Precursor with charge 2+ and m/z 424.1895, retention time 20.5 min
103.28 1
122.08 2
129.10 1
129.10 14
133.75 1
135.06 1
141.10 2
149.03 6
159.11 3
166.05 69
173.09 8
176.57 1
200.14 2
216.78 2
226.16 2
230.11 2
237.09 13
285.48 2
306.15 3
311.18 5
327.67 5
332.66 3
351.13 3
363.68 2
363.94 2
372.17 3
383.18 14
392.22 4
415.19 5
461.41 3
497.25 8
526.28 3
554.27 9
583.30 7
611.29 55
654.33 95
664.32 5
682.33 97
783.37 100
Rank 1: GPRGEGGAM[Oxidation]
Confidence: 99%
Modified residues: oxidation on M9
Chemical formula: C32H54N12O13S
Calculated mass: 846.3654 Da
Bond coverage: 5 of 8
Species: Homo sapiens
Precursor neutral mass: 846.364 Da
Order not shown by the fragments: G1-R3, G4-E5
Identified fragments:
* 166.05 = y1
* 173.09 = y2-CH4SO
* 230.11 = y3-CH4SO
* 237.09 = y2
* 306.15 = b7 2+
* 311.18 = b3
* 332.66 = b8-H2O 2+
* 351.13 = y4
* 415.19 = prec-H2O 2+
* 497.25 = b5
* 526.28 = a6
* 554.27 = b6
* 583.30 = a7
* 611.29 = b7
* 654.33 = a8
* 664.32 = b8-H2O
* 682.33 = b8

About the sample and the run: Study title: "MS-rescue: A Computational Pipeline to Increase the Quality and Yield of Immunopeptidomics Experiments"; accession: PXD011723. The sample was obtained from Homo sapiens. The workflow contained no protease digestion step. The instrument in this experiment was Orbitrap Fusion Lumos.